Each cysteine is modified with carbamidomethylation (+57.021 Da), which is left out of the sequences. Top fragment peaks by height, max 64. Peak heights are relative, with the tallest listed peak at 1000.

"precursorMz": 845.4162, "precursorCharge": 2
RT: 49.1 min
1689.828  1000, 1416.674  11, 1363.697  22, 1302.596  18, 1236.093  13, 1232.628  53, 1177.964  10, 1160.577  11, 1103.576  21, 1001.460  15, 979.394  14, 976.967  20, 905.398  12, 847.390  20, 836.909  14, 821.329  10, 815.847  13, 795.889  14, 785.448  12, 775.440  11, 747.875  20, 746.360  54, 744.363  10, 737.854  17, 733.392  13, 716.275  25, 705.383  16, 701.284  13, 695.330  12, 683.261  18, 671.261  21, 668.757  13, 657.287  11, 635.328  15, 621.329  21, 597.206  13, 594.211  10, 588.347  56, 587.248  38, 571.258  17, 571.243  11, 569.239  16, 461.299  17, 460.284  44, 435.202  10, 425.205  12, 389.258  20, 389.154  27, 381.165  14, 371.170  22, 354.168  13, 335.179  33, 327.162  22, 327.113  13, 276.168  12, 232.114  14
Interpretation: TPQMEESLWQAITR 99%
Modifications: none
Formula: C73H116N20O24S
Calculated monoisotopic mass: 1688.8192 Da
Peak identities: 276.168: y(2); 327.162: b(3); 389.258: y(3); 460.284: y(4); 569.239: b(5)-18; 587.248: b(5); 588.347: y(5); 737.854: y(12)-17^2; 746.360: y(12)^2; 836.909: precursor-17^2; 1103.576: y(9); 1232.628: y(10); 1689.828: precursor

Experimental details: Source species: Caulobacter vibrioides NA1000. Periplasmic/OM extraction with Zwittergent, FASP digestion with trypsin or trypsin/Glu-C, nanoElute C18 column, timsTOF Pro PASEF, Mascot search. Sample conditions: strain: NA1000; medium: PYE. The peptides come from proteins digested with trypsin. Data were collected on timsTOF Pro.